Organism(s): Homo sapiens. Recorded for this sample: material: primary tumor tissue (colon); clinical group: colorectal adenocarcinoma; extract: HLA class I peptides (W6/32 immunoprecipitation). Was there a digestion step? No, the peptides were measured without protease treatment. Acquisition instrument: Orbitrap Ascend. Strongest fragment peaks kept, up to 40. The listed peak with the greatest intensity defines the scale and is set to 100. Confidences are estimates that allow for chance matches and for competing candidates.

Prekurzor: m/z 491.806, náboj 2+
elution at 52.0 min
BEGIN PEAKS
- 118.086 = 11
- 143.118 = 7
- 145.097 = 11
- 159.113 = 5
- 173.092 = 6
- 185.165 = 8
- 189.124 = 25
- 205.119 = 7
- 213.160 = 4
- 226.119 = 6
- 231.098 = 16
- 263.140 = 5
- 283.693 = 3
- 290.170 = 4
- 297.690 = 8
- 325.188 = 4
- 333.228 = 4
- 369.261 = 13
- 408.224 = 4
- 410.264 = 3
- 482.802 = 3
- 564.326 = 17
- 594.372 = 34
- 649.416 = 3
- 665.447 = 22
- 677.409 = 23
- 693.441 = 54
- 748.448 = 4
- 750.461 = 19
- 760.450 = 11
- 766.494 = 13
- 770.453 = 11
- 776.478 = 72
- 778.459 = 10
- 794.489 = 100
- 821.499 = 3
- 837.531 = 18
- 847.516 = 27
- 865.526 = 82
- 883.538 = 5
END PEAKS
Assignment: VLRPQVTAV (confident, 99%)
Molecular formula: C44H79N13O12 | Calculated mass: 981.5971 Da | Bond coverage: 7 of 8 | Species: Homo sapiens | Neutral mass: 981.597 Da | Order not fixed by the main ion series: P4-Q5
Ions assigned:
118.086	y1 +V
189.124	y2 +A
290.170	y3 +T
770.453	y7
883.538	y8 +L
213.160	b2 +VL
369.261	b3 +R
594.372	b5 +PQ
297.690	b5++
693.441	b6 +V
794.489	b7 +T
865.526	b8 +A
776.478	b7-H2O
847.516	b8-H2O
185.165	a2
665.447	a6
766.494	a7
837.531	a8
482.802	p-H2O++
145.097	int(TA-CO)
173.092	int(TA)
226.119	int(PQ)
325.188	int(PQV)